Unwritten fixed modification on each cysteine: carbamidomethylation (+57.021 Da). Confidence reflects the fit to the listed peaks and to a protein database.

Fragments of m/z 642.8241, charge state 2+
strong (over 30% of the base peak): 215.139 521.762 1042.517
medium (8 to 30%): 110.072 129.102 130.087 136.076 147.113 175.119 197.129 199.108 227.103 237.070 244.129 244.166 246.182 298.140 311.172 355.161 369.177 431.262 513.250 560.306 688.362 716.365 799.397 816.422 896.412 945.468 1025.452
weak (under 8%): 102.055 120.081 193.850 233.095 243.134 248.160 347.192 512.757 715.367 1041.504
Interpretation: ELPEQQEGQVK
Reliability: 0.99
Modifications: none; Formula: C54H89N15O21; Theoretical neutral mass: 1283.6357 Da; Error: -1.6 ppm; Bond coverage: 8 of 10; Neutral mass: 1283.634 Da
Identified fragments: a_1 (102.06) | y_1-H2O (129.10) | y_1-NH3 (130.09) | y_1 (147.11) | int. PE-CO (199.11) | a_2 (215.14) | int. PE (227.10) | b_2 (243.13) | y_2 (246.18) | int. PEQ (355.16) | y_4 (431.26) | y_9-H2O++ (512.76) | y_9-NH3++ (513.25) | y_9++ (521.76) | y_5 (560.31) | y_6 (688.36) | y_7-NH3 (799.40) | y_7 (816.42) | y_8 (945.47) | y_9 (1042.52)

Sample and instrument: Material from Homo sapiens was analysed. Sample details: material: saliva; clinical group: healthy; fraction: 1. Fragmentation: HCD.